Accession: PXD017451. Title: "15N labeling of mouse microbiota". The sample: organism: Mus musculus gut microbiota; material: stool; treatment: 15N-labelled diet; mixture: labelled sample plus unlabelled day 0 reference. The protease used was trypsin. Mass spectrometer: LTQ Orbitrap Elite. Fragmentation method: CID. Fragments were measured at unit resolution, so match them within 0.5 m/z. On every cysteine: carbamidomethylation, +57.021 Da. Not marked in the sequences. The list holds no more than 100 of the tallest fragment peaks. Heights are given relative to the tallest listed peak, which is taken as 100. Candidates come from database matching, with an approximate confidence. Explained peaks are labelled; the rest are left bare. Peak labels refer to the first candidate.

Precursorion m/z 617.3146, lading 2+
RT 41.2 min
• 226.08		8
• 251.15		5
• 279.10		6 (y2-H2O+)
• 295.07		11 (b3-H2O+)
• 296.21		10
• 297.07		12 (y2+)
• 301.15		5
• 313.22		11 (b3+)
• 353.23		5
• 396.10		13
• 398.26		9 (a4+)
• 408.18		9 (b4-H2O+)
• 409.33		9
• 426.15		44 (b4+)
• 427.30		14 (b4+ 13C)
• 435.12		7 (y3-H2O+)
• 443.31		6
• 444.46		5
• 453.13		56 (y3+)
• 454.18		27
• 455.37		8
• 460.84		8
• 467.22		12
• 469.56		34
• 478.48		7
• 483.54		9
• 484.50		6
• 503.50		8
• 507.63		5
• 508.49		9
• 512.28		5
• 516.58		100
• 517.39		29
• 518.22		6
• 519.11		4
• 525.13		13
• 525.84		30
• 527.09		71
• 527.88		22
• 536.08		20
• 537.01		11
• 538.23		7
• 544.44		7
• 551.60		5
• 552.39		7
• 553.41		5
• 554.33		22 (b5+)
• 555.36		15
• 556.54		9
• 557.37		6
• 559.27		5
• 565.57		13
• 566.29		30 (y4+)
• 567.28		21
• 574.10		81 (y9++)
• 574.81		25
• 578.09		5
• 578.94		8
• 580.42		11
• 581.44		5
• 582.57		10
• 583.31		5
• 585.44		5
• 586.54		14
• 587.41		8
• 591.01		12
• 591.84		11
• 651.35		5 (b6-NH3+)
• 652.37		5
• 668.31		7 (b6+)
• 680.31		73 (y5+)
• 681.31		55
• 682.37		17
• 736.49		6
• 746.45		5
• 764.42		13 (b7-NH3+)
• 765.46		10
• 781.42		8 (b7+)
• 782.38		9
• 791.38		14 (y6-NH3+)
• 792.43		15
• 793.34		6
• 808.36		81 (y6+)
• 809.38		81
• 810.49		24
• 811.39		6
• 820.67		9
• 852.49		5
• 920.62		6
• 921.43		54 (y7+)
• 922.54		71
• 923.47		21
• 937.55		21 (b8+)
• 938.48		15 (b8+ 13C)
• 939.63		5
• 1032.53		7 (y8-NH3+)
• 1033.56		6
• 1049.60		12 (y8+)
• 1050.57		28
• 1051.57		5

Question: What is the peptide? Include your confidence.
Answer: SPQLQNLRDY
Confidence: 99%

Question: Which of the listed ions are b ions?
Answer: b3, b4, b5, b6, b7 and b8.

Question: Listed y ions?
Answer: y2, y3, y4, y5, y6, y7, y8 and y9.

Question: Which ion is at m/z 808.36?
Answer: m/z 808.36 is assigned as y6+, that is, the last 6 residues (QNLRDY), charge 1+.